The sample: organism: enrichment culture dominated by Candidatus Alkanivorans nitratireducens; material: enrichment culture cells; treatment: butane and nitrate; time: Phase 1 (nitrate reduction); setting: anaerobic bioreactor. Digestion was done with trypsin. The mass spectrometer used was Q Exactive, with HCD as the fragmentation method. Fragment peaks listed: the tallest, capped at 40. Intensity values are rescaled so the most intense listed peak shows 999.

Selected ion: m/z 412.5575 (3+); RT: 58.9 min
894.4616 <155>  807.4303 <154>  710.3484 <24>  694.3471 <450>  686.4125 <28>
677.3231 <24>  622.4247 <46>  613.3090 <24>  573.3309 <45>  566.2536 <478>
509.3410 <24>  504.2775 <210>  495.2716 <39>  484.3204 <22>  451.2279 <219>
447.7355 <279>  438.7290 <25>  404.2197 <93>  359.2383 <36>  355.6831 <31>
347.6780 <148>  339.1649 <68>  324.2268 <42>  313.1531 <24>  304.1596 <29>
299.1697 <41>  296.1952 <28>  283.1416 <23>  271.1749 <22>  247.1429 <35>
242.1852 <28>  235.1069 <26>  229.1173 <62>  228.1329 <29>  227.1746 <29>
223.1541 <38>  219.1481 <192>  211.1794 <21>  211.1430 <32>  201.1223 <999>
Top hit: DILSLKDFER (very strong)
Mods: none
Calculated monoisotopic mass: 1234.6558 Da
Share of listed intensity explained: 81%
Bond coverage: 7 of 9
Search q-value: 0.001
Neutral mass: 1234.651 Da
Fragment matches: a2 201.1223, int IL 227.1746, b2 229.1173, int LK 242.1852, y2 304.1596, y5-NH3^2 339.1649, y5^2 347.6780, y6^2 404.2197, y7-H2O^2 438.7290, y7^2 447.7355, y3 451.2279, y8-H2O^2 495.2716, y8^2 504.2775, y4 566.2536, y5-NH3 677.3231, y5 694.3471, y6 807.4303, y7 894.4616